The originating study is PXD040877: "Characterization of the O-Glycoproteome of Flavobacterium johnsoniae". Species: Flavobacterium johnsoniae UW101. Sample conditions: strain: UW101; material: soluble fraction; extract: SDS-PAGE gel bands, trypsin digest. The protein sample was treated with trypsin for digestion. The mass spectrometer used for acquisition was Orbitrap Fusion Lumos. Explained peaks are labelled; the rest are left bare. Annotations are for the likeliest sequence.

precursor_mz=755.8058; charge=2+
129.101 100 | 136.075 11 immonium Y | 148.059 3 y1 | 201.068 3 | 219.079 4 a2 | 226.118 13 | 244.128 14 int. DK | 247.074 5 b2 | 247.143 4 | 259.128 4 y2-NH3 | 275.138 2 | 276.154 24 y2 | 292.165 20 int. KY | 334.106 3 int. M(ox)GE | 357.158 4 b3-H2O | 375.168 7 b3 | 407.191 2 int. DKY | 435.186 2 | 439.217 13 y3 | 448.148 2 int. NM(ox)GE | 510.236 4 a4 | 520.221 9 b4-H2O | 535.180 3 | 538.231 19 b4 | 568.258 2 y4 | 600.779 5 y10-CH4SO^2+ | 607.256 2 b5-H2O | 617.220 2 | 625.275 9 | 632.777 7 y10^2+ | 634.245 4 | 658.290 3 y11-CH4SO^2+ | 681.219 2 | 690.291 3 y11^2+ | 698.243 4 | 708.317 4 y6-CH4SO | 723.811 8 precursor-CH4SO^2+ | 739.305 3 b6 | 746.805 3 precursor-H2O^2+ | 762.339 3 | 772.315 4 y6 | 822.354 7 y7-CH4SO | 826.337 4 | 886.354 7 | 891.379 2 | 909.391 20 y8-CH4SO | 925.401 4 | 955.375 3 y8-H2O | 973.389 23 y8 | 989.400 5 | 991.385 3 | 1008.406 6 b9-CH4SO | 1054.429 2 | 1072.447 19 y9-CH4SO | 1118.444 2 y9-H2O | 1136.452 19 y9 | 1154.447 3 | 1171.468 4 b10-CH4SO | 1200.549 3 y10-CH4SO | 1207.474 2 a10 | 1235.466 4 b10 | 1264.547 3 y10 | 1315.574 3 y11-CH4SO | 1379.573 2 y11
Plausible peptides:
  MDKYSNM(ox)GEYKE: almost certain, 99%
PTMs: oxidation on M7; Error: -9.6 ppm; Explained intensity: 63%; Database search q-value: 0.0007; Protein's organism: Flavobacterium johnsoniae; Measured neutral mass: 1509.597 Da